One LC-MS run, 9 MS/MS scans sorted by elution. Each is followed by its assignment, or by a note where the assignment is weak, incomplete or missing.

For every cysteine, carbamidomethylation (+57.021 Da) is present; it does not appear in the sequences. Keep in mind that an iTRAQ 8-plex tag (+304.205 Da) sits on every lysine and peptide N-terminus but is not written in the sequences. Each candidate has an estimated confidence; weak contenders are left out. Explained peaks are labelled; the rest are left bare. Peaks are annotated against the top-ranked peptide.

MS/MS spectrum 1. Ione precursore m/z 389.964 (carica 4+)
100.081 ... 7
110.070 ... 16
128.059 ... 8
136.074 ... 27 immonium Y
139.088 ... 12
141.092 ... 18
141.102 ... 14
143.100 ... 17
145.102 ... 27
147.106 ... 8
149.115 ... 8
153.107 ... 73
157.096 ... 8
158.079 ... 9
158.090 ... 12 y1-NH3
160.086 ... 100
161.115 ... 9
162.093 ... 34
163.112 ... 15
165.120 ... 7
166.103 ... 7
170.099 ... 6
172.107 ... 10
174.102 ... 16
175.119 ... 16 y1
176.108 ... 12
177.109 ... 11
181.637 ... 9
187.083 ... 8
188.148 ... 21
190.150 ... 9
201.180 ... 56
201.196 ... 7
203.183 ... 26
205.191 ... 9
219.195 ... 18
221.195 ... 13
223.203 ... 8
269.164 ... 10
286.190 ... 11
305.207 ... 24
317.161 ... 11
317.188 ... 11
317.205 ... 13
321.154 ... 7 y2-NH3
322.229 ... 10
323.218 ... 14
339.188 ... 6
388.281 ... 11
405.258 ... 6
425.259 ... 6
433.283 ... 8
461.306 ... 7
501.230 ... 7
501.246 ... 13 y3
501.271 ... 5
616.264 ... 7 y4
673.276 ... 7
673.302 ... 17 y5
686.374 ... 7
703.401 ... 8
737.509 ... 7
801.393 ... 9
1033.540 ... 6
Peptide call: M[+15.9949]KGDYYR
How sure: 90%
Could also be: -
Backbone bonds with an ion: 4 of 6
Order taken from the database: M1-K2

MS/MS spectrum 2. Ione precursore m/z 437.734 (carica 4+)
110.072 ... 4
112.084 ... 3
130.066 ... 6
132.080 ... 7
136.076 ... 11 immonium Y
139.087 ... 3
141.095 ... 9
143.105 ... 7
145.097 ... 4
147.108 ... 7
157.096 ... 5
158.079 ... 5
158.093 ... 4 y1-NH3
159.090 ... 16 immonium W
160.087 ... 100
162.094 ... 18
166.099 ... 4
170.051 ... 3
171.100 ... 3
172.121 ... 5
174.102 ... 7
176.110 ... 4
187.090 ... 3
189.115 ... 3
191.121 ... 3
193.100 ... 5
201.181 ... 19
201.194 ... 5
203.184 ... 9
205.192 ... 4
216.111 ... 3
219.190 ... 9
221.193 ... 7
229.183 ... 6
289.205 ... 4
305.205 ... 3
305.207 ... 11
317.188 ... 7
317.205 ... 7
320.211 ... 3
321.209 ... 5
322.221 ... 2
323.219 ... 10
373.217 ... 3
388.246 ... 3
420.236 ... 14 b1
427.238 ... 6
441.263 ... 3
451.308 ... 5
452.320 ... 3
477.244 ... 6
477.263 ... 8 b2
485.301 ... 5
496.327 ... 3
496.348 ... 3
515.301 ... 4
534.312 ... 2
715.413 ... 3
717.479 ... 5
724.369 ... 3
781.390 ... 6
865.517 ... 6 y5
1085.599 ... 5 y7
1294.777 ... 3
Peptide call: DGWGYGSNKR
How sure: 90%
Could also be: -
Backbone bonds with an ion: 4 of 9
Protein's organism: Mus musculus
Order taken from the database: G4-Y5, G6-R10

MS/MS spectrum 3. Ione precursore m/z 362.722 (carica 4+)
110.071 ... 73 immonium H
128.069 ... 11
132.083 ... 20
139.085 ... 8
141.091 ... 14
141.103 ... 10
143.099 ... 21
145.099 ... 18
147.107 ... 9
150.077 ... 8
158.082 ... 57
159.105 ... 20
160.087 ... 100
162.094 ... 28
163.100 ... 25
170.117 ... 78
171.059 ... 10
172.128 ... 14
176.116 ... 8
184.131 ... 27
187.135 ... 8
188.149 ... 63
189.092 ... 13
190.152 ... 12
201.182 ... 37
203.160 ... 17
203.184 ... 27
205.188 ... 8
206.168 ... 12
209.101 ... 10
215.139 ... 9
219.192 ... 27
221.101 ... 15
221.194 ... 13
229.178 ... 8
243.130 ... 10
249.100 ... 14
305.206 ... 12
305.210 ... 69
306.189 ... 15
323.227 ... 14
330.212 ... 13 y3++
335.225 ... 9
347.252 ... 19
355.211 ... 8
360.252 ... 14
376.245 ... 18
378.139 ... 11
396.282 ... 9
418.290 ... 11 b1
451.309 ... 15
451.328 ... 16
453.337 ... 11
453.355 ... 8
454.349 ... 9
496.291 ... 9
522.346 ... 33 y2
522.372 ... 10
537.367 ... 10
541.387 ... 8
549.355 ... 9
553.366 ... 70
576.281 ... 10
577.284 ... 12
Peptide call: LLEEHAK
How sure: 85%
Could also be: -
Backbone bonds with an ion: 3 of 6
Protein's organism: Mus musculus
Order taken from the database: L2-E4, A6-K7

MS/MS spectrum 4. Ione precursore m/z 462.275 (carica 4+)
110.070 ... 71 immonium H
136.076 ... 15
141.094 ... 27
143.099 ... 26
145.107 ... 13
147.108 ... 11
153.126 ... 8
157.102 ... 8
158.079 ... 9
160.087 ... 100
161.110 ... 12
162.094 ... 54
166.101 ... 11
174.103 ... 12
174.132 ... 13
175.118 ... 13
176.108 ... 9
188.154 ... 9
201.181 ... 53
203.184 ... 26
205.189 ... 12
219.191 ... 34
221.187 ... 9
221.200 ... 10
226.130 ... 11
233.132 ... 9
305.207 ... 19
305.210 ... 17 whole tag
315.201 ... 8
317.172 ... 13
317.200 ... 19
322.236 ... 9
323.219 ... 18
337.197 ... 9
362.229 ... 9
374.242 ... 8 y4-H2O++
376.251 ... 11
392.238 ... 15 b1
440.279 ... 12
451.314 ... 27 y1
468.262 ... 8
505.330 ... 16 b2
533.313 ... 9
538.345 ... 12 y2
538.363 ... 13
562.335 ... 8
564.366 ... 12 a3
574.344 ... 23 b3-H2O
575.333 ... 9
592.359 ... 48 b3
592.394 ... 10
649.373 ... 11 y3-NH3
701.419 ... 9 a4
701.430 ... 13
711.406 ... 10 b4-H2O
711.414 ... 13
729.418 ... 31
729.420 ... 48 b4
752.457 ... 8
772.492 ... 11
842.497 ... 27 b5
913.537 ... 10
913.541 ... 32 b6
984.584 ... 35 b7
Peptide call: SLSHLAAPVQSK
How sure: 90%
Could also be: -
Backbone bonds with an ion: 9 of 11
Protein's organism: Mus musculus
Order taken from the database: P8-Q10

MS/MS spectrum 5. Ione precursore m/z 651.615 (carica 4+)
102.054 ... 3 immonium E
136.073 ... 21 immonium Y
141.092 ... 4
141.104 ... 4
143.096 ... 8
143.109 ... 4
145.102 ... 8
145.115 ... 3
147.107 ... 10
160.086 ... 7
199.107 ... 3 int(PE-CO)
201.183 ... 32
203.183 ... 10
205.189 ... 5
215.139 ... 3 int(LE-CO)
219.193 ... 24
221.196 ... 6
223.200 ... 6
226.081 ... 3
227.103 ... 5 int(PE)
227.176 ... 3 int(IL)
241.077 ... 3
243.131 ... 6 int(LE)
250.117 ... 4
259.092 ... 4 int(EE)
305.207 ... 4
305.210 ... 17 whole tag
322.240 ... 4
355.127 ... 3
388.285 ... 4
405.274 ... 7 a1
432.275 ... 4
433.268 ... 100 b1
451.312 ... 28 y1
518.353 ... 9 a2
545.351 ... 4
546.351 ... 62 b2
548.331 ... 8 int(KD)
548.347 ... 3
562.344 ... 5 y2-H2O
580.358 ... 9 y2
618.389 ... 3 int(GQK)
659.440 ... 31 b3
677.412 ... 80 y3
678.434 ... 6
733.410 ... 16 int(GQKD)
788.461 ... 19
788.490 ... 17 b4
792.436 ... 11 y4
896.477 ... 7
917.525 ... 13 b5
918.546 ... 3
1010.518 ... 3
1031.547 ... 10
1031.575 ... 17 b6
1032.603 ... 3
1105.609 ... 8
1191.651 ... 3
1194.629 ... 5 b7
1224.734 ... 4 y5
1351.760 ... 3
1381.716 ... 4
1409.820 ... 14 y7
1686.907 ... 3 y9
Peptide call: QILEENYGQKDPEK
How sure: 99%
Could also be: -
Backbone bonds with an ion: 12 of 13
Protein's organism: Mus musculus
Order taken from the database: G8-Q9

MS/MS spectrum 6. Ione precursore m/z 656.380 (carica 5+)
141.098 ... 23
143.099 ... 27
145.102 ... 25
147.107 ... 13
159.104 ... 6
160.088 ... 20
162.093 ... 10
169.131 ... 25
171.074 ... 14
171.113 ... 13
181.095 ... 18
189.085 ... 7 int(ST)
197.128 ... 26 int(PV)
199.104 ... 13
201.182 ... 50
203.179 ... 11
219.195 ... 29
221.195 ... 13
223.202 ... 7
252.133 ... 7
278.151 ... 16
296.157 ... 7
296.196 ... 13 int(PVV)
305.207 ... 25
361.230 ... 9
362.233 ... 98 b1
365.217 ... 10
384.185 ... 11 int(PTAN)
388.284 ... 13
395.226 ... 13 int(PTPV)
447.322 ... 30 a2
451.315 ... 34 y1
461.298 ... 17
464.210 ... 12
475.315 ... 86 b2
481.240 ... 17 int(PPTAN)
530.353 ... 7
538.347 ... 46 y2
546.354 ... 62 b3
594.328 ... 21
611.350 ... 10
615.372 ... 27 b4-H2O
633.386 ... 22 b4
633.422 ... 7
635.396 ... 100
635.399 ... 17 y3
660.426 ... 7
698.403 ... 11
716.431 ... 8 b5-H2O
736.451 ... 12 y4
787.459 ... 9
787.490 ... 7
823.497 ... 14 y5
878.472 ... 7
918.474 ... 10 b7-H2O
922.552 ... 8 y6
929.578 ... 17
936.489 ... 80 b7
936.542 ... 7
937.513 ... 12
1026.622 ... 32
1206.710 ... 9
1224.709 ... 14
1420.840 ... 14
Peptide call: GIASTSDPPTANIKPTPVVSTPSK
How sure: 90%
Could also be: -
Backbone bonds with an ion: 11 of 23
Protein's organism: Mus musculus
Order taken from the database: T5-D7, P8-V18

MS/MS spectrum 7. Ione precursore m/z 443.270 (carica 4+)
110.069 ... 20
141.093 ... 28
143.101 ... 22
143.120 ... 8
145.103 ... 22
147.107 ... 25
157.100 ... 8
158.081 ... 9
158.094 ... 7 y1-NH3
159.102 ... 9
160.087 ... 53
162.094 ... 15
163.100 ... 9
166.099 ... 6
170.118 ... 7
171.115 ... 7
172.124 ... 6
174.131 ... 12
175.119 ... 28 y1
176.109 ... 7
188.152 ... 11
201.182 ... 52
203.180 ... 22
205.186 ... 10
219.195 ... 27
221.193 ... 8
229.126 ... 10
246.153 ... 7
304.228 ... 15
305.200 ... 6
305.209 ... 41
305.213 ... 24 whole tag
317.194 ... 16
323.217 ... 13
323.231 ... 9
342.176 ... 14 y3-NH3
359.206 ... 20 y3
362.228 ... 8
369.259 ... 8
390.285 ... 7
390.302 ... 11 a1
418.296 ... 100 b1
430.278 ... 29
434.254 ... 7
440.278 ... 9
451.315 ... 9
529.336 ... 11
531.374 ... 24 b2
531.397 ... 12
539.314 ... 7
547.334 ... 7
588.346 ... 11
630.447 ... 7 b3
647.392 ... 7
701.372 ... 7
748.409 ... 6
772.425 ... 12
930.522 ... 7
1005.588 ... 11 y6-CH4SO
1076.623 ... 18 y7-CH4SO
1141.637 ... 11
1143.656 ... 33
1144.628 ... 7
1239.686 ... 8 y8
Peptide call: LIVAM[+15.9949]MKPSR
How sure: 55%
Could also be: LIVAMM[+15.9949]KPSR, probability 40%
Protein's organism: Mus musculus

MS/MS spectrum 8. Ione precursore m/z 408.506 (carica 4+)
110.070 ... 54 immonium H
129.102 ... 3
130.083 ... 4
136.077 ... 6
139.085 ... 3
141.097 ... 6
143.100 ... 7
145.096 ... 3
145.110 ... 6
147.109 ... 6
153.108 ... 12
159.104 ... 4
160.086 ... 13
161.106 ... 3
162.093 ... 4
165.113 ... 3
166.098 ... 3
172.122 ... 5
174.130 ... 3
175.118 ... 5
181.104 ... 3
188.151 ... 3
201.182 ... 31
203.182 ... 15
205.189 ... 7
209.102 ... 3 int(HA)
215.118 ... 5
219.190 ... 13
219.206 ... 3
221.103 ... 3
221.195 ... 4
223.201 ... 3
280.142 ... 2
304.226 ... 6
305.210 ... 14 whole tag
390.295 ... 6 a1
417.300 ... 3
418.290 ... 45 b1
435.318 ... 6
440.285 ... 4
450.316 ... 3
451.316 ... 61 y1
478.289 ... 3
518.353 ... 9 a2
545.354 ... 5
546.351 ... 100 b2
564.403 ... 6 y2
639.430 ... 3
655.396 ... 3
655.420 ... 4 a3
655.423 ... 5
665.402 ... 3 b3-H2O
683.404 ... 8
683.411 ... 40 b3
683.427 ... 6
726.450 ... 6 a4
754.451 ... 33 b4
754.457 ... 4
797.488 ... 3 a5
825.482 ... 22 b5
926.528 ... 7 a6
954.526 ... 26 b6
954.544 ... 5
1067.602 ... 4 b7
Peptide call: LQHAAELIK
How sure: 99%
Could also be: -
Backbone bonds with an ion: 8 of 8
Protein's organism: Mus musculus
Order taken from the database: none

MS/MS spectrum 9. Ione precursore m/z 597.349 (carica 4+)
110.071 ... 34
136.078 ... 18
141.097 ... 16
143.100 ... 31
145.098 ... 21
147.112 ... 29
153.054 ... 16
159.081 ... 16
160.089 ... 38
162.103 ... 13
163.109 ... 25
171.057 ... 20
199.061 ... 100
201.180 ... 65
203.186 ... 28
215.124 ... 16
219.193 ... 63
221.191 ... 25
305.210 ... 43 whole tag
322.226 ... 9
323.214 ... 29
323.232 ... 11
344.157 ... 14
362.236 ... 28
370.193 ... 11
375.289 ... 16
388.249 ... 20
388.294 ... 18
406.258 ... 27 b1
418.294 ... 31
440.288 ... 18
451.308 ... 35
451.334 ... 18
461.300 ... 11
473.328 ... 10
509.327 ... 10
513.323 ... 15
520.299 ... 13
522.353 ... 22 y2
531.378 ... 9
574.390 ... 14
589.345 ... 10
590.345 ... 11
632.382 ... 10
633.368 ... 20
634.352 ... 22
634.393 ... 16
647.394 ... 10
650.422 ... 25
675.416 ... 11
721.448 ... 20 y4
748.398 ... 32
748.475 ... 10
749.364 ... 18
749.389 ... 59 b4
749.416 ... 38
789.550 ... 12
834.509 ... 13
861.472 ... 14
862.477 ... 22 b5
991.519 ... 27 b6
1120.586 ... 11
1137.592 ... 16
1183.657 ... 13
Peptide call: TIDDLEEKLAQAK
How sure: 90%
Could also be: -
Backbone bonds with an ion: 6 of 12
Protein's organism: Mus musculus
Order taken from the database: I2-D4, E7-L9, A10-Q11, A12-K13

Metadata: Species of origin: Mus musculus. Peptides were generated by digestion with trypsin. Instrument of acquisition: TripleTOF 5600.